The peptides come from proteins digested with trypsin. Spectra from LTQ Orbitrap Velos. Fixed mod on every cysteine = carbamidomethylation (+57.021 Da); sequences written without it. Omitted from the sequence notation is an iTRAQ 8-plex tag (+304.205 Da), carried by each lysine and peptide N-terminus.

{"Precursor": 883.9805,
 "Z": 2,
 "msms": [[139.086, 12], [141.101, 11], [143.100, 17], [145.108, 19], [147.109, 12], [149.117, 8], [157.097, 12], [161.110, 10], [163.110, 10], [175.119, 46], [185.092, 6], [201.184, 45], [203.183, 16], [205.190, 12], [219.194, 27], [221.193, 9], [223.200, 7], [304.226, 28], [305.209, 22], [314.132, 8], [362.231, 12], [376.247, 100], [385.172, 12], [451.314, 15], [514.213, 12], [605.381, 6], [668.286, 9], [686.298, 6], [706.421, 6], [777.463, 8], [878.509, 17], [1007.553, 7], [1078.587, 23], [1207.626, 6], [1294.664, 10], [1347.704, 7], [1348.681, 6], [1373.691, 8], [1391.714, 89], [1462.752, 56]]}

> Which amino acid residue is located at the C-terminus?
Residue: arginine (R).

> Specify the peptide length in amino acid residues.
It has 14 residues.

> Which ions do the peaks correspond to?
175.12	y1 +R
605.38	y5
706.42	y6 +T
777.46	y7 +A
878.51	y8 +T
1007.55	y9 +E
1078.59	y10 +A
1207.63	y11 +E
1294.66	y12 +S
1391.71	y13 +P
376.25	b1 +A
157.10	int. PS-CO
185.09	int. PS
314.13	int. PSE
385.17	int. PSEA
514.21	int. PSEAE

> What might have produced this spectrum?
APSEAETATFVALR
Match probability: 99%

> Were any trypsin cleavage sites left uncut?
Zero.